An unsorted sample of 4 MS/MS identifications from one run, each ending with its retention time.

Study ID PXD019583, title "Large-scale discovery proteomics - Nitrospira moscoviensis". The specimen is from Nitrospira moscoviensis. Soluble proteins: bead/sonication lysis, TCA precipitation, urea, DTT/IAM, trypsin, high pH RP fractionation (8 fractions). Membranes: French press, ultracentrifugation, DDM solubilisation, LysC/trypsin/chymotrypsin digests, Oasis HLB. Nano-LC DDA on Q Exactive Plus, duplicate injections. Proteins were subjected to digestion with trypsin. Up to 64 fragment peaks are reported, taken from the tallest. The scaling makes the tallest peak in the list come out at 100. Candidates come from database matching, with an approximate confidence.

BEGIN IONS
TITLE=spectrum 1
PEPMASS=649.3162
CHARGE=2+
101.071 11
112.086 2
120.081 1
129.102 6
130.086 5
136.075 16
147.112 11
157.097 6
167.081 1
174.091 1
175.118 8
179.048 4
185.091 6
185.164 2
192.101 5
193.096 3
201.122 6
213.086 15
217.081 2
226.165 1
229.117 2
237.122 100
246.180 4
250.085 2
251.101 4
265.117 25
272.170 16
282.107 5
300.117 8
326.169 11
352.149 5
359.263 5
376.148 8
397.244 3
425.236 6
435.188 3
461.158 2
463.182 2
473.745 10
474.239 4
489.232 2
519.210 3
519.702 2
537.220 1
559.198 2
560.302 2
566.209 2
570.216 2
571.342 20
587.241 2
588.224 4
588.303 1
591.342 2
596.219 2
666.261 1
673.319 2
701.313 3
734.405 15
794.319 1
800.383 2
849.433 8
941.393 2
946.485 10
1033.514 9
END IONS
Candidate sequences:
1) TYSPDYPDLVK: very high
Fragment matches:
- y1, 147.11
- y2, 246.18
- y3, 359.26
- y5, 571.34
- y6, 734.41
- y7, 849.43
- y8, 946.49
- y8^2, 473.75
- y9, 1033.51
- b2, 265.12
- b3, 352.15
- y1-H2O, 129.10
- y1-NH3, 130.09
- a2, 237.12
- internal-SP-CO, 157.10
- internal-SP-H2O, 167.08
- internal-SP, 185.09
- internal-DL-CO, 201.12
- internal-PD, 213.09
- internal-DL, 229.12
- internal-YS, 251.10
- internal-SPD-H2O, 282.11
- internal-SPD, 300.12
- internal-PDL, 326.17
- internal-PDY, 376.15
- internal-PDLV, 425.24
- internal-YSPD, 463.18
- internal-YPDL, 489.23
- internal-PDYPD, 588.22
- internal-PDYPDL, 701.31
- imm Y, 136.08
RT: 53.3 min

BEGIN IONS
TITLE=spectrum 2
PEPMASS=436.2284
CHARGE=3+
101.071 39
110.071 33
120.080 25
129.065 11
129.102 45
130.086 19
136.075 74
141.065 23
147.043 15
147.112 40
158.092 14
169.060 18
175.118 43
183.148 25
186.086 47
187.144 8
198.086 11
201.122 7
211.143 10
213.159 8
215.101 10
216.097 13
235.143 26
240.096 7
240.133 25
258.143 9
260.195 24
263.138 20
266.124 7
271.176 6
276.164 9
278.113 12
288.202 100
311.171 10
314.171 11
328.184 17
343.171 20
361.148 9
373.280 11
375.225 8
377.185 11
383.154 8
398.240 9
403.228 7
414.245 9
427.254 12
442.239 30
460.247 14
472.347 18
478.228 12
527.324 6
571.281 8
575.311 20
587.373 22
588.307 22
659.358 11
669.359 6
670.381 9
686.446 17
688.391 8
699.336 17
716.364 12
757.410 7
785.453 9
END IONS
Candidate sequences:
1) VYNTIQQGDLR: very high
Fragment matches:
- y1, 175.12
- y2, 288.20
- y3, 403.23
- y4, 460.25
- y5, 588.31
- y6, 716.36
- b2, 263.14
- b4, 478.23
- y1-NH3, 158.09
- y2-NH3, 271.18
- y4-H2O, 442.24
- y5-NH3, 571.28
- y6-NH3, 699.34
- a2, 235.14
- imm Q, 101.07
- imm Y, 136.08
RT: 35.4 min

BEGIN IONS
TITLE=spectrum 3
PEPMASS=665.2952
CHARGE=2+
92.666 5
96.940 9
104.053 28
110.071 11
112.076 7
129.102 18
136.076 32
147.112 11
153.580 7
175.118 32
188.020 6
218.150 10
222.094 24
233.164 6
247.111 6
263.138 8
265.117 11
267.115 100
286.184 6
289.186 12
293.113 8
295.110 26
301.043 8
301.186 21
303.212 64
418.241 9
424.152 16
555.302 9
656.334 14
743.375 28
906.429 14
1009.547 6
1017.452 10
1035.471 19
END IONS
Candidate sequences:
1) MYEYSTHDKR: very high
Fragment matches:
- y1, 175.12
- y2, 303.21
- y3, 418.24
- y4, 555.30
- y5, 656.33
- y6, 743.38
- y7, 906.43
- y8, 1035.47
- b2, 295.11
- b3, 424.15
- y2-NH3, 286.18
- y8-H2O, 1017.45
- a2, 267.12
- internal-YE-CO, 265.12
- internal-YE, 293.11
- imm M, 104.05
- imm H, 110.07
- imm Y, 136.08
RT: 10.7 min

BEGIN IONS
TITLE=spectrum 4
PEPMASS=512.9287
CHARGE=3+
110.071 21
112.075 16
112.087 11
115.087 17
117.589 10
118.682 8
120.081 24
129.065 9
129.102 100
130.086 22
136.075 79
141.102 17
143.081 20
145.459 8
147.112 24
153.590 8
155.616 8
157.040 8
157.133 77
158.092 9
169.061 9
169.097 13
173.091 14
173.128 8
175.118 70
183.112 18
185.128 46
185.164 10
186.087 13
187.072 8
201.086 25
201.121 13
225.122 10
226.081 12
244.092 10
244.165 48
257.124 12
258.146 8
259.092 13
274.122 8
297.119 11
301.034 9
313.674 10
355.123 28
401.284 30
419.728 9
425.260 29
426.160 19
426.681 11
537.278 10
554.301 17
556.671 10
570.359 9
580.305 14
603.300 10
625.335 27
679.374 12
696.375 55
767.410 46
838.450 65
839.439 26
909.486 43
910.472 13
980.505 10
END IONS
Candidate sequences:
1) LAEENAAAAAAEHLR: very high
Fragment matches:
- y1, 175.12
- y3, 425.26
- y4, 554.30
- y5, 625.34
- y6, 696.38
- y7, 767.41
- y8, 838.45
- y8^2, 419.73
- y9, 909.49
- b2, 185.13
- y1-NH3, 158.09
- y4-NH3, 537.28
- y12-H2O^2, 603.30
- a2, 157.13
- internal-NAA, 257.12
- imm H, 110.07
- imm R-NH3, 112.09
RT: 45.9 min